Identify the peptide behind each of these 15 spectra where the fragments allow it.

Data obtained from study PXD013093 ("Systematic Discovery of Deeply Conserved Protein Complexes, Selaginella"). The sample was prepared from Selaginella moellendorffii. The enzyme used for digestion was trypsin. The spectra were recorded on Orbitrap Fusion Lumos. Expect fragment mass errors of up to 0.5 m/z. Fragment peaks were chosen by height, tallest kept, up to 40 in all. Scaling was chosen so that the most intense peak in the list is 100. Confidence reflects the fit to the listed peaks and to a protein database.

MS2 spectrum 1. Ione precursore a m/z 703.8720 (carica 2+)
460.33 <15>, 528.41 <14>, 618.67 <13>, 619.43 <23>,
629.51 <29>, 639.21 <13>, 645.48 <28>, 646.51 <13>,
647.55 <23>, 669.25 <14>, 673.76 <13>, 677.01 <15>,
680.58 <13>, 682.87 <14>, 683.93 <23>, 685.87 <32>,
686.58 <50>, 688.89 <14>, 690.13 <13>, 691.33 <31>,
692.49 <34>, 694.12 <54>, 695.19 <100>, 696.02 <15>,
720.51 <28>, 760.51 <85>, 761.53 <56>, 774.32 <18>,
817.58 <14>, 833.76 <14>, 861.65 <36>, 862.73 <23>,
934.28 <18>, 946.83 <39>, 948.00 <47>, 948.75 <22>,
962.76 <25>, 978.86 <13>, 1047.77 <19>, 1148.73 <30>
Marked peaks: 460.33 is b4 | 619.43 is y5 | 686.58 is b6 | 694.12 is precursor-H2O(2+) | 720.51 is y6 | 946.83 is y8
Possible identities:
  VM(ox)NVLITSIEDR as its M+1 isotope | unlikely, 25%
Observed mass: 1405.729 Da (M+1 peak)

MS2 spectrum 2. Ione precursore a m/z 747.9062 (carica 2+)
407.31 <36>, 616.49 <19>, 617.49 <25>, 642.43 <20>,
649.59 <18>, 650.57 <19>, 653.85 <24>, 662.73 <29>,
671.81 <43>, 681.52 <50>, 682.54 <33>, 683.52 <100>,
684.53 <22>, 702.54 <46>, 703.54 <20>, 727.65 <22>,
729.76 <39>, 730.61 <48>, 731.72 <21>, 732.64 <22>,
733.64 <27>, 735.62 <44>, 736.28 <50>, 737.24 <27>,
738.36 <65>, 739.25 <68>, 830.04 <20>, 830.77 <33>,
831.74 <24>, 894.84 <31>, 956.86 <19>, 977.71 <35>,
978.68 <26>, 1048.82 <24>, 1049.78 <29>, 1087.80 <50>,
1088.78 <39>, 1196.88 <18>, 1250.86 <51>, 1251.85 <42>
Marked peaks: 407.31 is y3 | 649.59 is y5 | 662.73 is y11(2+) | 732.64 is b7 | 738.36 is precursor-H2O(2+) | 977.71 is y8 | 978.68 is y8 M+1 | 1048.82 is y9 | 1087.80 is b10 | 1088.78 is b10 M+1 | 1250.86 is b11 | 1251.85 is b11 M+1
Possible identities:
  VAQFASQLELYPK as its M+1 isotope | confident, 99%
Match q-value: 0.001
Observed mass: 1493.798 Da (M+1 peak)
Residues whose order the peaks leave open: V1-A2, Q3-F4, S6-Q7, E9-L10, P12-K13

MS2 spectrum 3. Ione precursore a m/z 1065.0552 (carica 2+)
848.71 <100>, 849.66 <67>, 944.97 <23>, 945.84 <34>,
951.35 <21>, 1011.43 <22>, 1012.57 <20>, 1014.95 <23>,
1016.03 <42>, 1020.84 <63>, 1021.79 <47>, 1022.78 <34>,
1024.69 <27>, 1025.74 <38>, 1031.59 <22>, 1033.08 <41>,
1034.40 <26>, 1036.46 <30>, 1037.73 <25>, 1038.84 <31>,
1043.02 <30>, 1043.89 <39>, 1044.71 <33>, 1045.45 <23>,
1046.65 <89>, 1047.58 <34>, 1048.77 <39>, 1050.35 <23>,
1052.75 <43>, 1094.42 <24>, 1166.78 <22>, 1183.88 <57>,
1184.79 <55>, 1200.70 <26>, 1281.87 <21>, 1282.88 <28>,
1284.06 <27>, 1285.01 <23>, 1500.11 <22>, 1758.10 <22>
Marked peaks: 848.71 is y7 | 849.66 is y7 M+1 | 944.97 is b9 | 951.35 is y17(2+) | 1020.84 is y9 | 1021.79 is y9 M+1 | 1166.78 is y10-NH3 | 1183.88 is y10 | 1282.88 is y11 | 1284.06 is y11 M+1
Possible identities:
  ILLTSTSEVYGDPLEHPQK as its M+2 isotope | possible, 50%
Observed mass: 2128.096 Da (M+2 peak)

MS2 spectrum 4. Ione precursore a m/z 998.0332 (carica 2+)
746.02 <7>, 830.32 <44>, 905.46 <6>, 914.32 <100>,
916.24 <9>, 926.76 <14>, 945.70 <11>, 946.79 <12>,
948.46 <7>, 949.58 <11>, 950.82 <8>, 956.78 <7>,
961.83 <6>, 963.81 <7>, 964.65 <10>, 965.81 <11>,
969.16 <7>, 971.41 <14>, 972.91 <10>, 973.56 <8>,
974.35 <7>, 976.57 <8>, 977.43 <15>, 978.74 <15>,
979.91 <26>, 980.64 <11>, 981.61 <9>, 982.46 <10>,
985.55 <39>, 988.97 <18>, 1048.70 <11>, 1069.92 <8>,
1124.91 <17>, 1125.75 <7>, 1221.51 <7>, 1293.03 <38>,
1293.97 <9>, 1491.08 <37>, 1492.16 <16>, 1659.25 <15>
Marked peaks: 746.02 is y14(2+) | 830.32 is y16(2+) | 905.46 is y18-H2O(2+) | 914.32 is y18(2+) | 926.76 is y8 | 1069.92 is b12 | 1124.91 is y10 | 1125.75 is y10 M+1 | 1293.03 is y12 | 1293.97 is y12 M+1 | 1491.08 is y14 | 1492.16 is y14 M+1 | 1659.25 is y16
Possible identities:
  PAPAPAPTPAPTPPVISEER | probable, 90%
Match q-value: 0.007
Observed mass: 1994.052 Da
Residues whose order the peaks leave open: P1-A2, P3-A4, P5-A6, P7-T8, P9-A10, P11-T12, P13-R20

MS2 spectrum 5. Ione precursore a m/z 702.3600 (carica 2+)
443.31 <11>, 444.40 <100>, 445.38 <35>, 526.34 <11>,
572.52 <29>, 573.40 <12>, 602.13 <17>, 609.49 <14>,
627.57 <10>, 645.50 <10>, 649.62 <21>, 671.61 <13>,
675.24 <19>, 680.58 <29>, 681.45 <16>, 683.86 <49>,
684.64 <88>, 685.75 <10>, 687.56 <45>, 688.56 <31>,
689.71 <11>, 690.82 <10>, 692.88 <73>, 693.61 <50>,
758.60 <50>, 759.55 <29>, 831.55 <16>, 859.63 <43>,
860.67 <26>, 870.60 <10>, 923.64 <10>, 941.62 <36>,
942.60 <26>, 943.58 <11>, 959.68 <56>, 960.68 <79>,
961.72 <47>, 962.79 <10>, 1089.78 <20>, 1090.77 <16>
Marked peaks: 443.31 is b4 | 444.40 is y4 | 445.38 is y4 M+1 | 526.34 is b5-H2O | 572.52 is y6 | 573.40 is y6 M+1 | 602.13 is y12(2+) | 645.50 is b6 | 687.56 is y7 | 692.88 is precursor-H2O(2+) | 758.60 is y8 | 759.55 is y8 M+1 | 831.55 is b8 | 859.63 is y9 | 860.67 is y9 M+1 | 870.60 is b9-H2O | 941.62 is b10-H2O | 959.68 is b10 | 960.68 is y10 | 961.72 is y10 M+1 | 1089.78 is y11 | 1090.77 is y11 M+1
Possible identities:
  EALETTADGAPVTK as its M+1 isotope | confident, 99%
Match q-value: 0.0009
Observed mass: 1402.705 Da (M+1 peak)
Residues whose order the peaks leave open: E1-A2, G9-A10, P11-K14

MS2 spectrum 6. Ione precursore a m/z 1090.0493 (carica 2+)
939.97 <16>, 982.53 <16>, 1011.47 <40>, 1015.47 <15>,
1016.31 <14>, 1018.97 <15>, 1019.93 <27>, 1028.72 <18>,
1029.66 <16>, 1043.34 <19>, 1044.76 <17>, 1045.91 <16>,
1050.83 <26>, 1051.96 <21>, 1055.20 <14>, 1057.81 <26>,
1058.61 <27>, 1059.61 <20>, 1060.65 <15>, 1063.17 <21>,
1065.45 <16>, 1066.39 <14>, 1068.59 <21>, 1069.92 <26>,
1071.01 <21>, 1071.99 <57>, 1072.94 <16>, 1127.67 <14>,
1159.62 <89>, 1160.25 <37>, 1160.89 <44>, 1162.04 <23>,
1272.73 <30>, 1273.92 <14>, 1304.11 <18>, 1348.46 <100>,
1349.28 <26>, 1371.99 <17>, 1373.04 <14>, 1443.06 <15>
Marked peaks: 1019.93 is b10 | 1028.72 is y10 | 1159.62 is y11 | 1272.73 is y12 | 1273.92 is y12 M+1 | 1371.99 is y13 | 1373.04 is y13 M+1 | 1443.06 is y14
Possible identities:
  LPAPEDLAVIMYTSGSTGMPK as its M+1 isotope | possible, 50%
Observed mass: 2178.084 Da (M+1 peak)

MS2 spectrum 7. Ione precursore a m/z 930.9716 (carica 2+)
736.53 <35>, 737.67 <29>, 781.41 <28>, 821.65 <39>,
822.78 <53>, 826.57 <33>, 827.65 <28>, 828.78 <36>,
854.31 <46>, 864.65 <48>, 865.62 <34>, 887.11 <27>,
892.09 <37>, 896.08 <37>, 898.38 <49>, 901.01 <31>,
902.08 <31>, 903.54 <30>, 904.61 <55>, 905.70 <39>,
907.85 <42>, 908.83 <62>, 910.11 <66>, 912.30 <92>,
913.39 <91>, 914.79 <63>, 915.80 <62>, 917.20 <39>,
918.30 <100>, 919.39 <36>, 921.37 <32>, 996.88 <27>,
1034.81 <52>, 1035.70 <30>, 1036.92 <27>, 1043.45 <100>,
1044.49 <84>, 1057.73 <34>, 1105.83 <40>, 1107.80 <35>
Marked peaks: -
Possible identities: no reliable match
Observed mass: 1859.929 Da

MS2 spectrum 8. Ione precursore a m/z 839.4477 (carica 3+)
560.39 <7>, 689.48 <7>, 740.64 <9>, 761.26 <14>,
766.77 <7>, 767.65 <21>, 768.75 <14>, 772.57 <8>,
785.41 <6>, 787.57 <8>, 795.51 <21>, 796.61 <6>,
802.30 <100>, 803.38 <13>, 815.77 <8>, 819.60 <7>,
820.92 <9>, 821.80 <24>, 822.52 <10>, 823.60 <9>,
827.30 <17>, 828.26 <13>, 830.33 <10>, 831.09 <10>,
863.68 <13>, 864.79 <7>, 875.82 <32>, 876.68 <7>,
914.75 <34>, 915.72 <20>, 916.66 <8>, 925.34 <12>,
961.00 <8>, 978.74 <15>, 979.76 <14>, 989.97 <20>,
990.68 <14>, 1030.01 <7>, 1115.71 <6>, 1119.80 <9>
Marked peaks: 761.26 is b14-H2O(2+) | 766.77 is y7 | 767.65 is b7 | 802.30 is y15(2+) | 863.68 is y8 | 864.79 is y8 M+1 | 875.82 is y16(2+) | 914.75 is b8 | 915.72 is b8 M+1 | 925.34 is y17(2+) | 978.74 is y9 | 989.97 is y18(2+)
Possible identities:
  AIQLLEVFPPESTLDPAVYGTQK | probable, 90%
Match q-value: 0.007
Observed mass: 2515.321 Da
Peptide ends: one end was not made by the enzyme
Residues whose order the peaks leave open: A1-L5, P9-L14, A17-K23

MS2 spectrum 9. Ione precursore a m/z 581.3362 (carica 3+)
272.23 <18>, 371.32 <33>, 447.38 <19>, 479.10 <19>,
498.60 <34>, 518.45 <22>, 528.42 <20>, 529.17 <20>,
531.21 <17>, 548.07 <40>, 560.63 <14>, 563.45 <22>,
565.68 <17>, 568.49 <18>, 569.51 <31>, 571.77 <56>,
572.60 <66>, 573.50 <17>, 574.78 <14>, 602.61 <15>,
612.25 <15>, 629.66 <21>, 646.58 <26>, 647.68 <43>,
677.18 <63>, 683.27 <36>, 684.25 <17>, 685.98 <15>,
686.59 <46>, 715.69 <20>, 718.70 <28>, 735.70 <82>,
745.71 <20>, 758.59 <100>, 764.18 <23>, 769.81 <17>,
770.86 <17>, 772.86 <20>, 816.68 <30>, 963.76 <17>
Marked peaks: 272.23 is y2 | 371.32 is y3 | 479.10 is b10(2+) | 528.42 is b11(2+) | 571.77 is y5 | 572.60 is b6 | 573.50 is b6 M+1 | 629.66 is b13(2+) | 677.18 is b14-H2O(2+) | 685.98 is b14(2+) | 686.59 is y6 | 735.70 is b15(2+) | 772.86 is b8
Possible identities:
  LQTTAGSLALVDSIVPR as its M+1 isotope | likely, 70%
Observed mass: 1740.987 Da (M+1 peak)

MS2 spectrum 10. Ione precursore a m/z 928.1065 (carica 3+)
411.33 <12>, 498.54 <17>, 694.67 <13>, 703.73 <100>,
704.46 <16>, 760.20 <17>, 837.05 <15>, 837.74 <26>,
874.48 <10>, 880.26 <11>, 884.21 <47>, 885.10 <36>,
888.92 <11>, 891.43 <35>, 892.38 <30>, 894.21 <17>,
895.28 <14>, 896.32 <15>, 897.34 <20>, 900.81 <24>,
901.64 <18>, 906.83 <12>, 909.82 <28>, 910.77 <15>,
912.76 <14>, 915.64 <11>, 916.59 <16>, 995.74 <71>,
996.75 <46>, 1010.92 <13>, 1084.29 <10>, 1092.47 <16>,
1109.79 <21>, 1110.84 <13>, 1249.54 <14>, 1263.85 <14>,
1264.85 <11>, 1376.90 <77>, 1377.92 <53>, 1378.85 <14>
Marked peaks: 498.54 is y9(2+) | 694.67 is y6 | 703.73 is y13(2+) | 760.20 is y14(2+) | 837.05 is b15(2+) | 880.26 is y16-H2O(2+) | 888.92 is y16(2+) | 894.21 is b16(2+) | 995.74 is y9 | 996.75 is y9 M+1 | 1010.92 is y19(2+) | 1092.47 is y20(2+) | 1109.79 is y10 | 1110.84 is y10 M+1 | 1263.85 is b11 | 1264.85 is b11 M+1 | 1376.90 is b12 | 1377.92 is b12 M+1
Possible identities:
  VLEEQYGGEEELPQANPGFNNTAFK as its M+1 isotope | likely, 75%
  VLEEQYGGEEELPQAN(deam)PGFNNTAFK | unlikely, 5%
The 1 Da shift has two readings: isotope or deamidation.
Observed mass: 2781.298 Da (M+1 peak)

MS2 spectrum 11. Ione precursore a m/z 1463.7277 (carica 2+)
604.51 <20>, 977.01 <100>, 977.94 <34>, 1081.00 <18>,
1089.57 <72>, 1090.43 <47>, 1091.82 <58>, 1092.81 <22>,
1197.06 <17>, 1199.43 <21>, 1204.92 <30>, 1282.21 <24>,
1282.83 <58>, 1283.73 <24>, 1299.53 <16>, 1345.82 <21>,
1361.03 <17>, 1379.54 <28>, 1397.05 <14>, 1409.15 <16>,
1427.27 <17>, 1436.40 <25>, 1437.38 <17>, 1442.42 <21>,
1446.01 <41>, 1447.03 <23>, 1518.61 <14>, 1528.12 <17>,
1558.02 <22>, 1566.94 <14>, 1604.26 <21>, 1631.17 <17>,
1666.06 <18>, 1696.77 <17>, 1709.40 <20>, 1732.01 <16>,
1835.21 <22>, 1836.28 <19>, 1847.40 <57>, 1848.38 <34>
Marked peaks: 604.51 is y6 | 1091.82 is y11 | 1092.81 is y11 M+1 | 1204.92 is y12 | 1361.03 is y14 | 1604.26 is y16 | 1835.21 is b17 | 1836.28 is b17 M+1 | 1847.40 is y18 | 1848.38 is y18 M+1
Possible identities:
  VAEALEYGM(ox)VGWNEGVISTEVAPFGGVK as its M+1 isotope | possible, 40%
Observed mass: 2925.441 Da (M+1 peak)

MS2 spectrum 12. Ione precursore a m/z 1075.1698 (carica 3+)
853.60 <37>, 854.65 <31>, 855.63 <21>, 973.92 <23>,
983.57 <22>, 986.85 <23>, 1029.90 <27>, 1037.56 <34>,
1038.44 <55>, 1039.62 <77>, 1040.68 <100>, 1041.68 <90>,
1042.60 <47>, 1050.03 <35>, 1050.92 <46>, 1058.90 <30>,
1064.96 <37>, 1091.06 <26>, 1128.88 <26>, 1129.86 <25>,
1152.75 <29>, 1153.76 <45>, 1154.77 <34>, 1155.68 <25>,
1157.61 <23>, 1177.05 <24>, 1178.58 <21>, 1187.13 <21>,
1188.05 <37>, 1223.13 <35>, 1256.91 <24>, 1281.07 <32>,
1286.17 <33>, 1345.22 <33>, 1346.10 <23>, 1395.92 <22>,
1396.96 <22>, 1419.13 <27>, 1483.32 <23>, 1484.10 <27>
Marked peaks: 853.60 is y7 | 1039.62 is y9 | 1152.75 is y10
Possible identities:
  KIEDAVEQTIQW(diox)LDQNQLGEADEFEDK | unlikely, 30%
Observed mass: 3222.488 Da

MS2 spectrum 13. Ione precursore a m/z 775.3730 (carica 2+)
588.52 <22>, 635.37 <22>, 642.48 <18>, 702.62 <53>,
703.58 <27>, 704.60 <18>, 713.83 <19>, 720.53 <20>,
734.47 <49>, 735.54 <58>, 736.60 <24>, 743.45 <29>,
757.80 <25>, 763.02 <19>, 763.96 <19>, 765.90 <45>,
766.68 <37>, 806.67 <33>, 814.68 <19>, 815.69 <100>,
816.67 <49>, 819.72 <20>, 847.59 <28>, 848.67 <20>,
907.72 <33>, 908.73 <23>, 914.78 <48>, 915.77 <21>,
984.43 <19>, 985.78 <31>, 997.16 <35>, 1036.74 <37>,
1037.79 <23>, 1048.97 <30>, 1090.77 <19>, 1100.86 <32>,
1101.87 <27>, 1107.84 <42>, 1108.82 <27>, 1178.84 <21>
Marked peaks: 635.37 is b5 | 702.62 is y6 | 703.58 is y6 M+1 | 734.47 is b6 | 765.90 is precursor-H2O(2+) | 815.69 is y7 | 816.67 is y7 M+1 | 847.59 is b7 | 914.78 is y8 | 915.77 is y8 M+1 | 985.78 is y9 | 1100.86 is y10 | 1101.87 is y10 M+1
Possible identities:
  M(ox)DWDAVIDAEVLR as its M+1 isotope | possible, 55%
Observed mass: 1548.731 Da (M+1 peak)

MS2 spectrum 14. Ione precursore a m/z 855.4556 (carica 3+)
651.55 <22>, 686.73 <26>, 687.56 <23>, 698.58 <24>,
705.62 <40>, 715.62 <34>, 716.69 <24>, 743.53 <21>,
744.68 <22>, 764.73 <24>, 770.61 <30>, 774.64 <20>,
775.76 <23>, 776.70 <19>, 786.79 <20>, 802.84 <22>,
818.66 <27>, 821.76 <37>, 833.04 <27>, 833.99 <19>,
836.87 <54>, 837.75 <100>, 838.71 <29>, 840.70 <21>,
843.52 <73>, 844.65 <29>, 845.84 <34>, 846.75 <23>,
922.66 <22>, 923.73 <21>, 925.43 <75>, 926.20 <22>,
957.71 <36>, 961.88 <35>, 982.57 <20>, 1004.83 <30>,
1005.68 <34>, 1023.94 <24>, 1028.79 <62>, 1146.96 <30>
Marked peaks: 651.55 is y6 | 698.58 is b7-NH3 | 705.62 is b14-H2O(2+) | 715.62 is b7 | 764.73 is y7 | 821.76 is y8 or b16(2+) | 922.66 is y9 | 925.43 is y18(2+) | 1023.94 is y10
Possible identities:
  NASPTMLPSNPLGFITTGLFSAQAK as its M+1 isotope | possible, 50%
  NASPTMLPSN(deam)PLGFITTGLFSAQAK | unlikely, 10%
  N(deam)ASPTMLPSNPLGFITTGLFSAQAK | unlikely, 5%
The 1 Da shift has two readings: isotope or deamidation.
Observed mass: 2563.345 Da (M+1 peak)

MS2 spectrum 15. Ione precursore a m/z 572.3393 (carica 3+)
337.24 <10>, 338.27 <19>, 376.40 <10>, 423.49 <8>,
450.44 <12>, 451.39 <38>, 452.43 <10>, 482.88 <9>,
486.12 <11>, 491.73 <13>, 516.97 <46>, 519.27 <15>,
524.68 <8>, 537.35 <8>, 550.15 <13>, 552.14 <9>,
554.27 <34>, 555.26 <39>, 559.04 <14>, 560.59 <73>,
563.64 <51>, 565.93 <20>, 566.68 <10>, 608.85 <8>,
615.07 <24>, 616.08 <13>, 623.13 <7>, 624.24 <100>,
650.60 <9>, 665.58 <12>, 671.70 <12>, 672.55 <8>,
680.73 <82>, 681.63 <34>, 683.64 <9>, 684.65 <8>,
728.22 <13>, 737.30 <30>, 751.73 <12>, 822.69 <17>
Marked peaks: 337.24 is y2 | 450.44 is y3 | 516.97 is y9(2+) | 524.68 is b10-H2O(2+) | 563.64 is y4 | 624.24 is y11(2+) | 650.60 is y5 | 665.58 is b6-H2O | 680.73 is y12(2+) | 683.64 is b6 | 737.30 is y13(2+) | 751.73 is y6 | 822.69 is y7
Possible identities:
  EIIIDVPLATSLIW(kyn)K | probable, 90%
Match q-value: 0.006
Observed mass: 1713.996 Da
Residues whose order the peaks leave open: E1-I2, D5-V6, P7-L8, W14-K15